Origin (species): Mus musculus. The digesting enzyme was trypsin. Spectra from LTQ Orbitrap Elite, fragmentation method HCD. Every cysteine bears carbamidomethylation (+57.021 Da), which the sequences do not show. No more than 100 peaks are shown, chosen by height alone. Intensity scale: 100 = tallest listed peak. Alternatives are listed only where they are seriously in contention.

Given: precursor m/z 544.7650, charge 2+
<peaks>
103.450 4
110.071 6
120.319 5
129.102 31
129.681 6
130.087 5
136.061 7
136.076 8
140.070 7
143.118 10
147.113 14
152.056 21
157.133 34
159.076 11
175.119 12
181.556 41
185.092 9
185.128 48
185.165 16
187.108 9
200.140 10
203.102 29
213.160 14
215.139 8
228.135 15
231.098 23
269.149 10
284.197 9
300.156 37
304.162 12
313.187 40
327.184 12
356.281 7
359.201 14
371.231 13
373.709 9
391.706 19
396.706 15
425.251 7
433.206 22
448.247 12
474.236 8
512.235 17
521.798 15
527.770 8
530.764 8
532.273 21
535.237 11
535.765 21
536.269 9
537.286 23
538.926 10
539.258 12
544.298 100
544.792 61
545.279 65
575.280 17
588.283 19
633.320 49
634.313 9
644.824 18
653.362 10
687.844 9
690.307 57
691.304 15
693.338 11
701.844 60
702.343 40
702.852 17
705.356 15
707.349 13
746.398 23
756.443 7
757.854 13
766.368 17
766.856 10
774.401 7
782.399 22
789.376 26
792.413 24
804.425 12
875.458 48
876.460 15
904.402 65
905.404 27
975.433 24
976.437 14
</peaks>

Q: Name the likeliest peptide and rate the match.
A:
- IADVDTDSPR - 0.99

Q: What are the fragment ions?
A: 157.133 = a2; 175.119 = y1; 185.128 = b2; 300.156 = b3; 359.201 = y3; 474.236 = y4; 535.765 = precursor-H2O^2; 536.269 = precursor-H2O^2 M+1; 575.280 = y5; 690.307 = y6; 691.304 = y6 M+1; 789.376 = y7; 904.402 = y8; 905.404 = y8 M+1; 975.433 = y9; 976.437 = y9 M+1

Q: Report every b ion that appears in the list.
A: b2 and b3.

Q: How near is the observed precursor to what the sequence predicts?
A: m/z (calc) = 544.7646; error = +0.8 ppm.